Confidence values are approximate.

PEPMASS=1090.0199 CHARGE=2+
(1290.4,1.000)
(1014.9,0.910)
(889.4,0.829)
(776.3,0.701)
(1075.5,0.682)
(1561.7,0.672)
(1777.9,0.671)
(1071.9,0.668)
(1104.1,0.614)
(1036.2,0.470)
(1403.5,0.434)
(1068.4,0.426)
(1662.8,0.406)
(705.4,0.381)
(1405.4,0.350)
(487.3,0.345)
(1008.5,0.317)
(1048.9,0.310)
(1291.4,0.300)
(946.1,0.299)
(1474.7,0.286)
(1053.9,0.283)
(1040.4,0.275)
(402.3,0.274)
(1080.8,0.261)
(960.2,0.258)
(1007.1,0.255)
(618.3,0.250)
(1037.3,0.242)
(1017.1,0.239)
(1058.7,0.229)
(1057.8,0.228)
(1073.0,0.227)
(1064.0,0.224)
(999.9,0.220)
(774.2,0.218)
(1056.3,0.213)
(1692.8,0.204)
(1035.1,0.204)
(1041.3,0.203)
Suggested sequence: (tmt)-EQMSALGESGWQEDINR, firm, 99%
Molecular formula: C88[13C]4H144N25[15N]O33S
Theoretical neutral mass: 2178.0214 Da
Error: +1.7 ppm
Cleavages seen: 10 of 16
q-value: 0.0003
Protein: Midasin (MDN1, Q9NU22)
Location: 2831-2847
Order not fixed by the main ion series: E1-Q2, G7-E8, S9-G10, Q12-E13, I15-R17
Peaks accounted for:
(1290.4,1.000) = y11
(1014.9,0.910) = ?
(889.4,0.829) = b6
(776.3,0.701) = b5
(1075.5,0.682) = b8
(1561.7,0.672) = y14
(1777.9,0.671) = b14
(1071.9,0.668) = ?
(1104.1,0.614) = ?
(1036.2,0.470) = ?
(1403.5,0.434) = y12
(1068.4,0.426) = ?
(1662.8,0.406) = b13
(705.4,0.381) = b4
(1405.4,0.350) = b11
(487.3,0.345) = b2
(1008.5,0.317) = ?
(1048.9,0.310) = ?
(1291.4,0.300) = y11 iso1
(946.1,0.299) = ?
(1474.7,0.286) = y13
(1053.9,0.283) = ?
(1040.4,0.275) = ?
(402.3,0.274) = y3
(1080.8,0.261) = prec-H2O++
(960.2,0.258) = y7
(1007.1,0.255) = ?
(618.3,0.250) = b3
(1037.3,0.242) = ?
(1017.1,0.239) = ?
(1058.7,0.229) = ?
(1057.8,0.228) = ?
(1073.0,0.227) = ?
(1064.0,0.224) = ?
(999.9,0.220) = ?
(774.2,0.218) = y6
(1056.3,0.213) = ?
(1692.8,0.204) = y15
(1035.1,0.204) = ?
(1041.3,0.203) = ?

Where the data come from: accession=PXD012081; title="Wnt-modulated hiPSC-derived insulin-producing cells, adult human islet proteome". Species of origin: Homo sapiens. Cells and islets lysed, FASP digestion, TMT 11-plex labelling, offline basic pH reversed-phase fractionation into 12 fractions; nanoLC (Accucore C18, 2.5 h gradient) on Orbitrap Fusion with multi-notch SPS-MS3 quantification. Conditions of this sample: run type: fraction series; material: hiPSC-derived pancreatic endocrine cells and adult pancreatic islets (mixed in TMT pool); extract: basic pH reversed-phase peptide fraction. The proteins were cleaved with trypsin. Mass spectrometer: Orbitrap Fusion. Fragmentation method: CID. Fragment masses are of low resolution, good to about 0.5 m/z.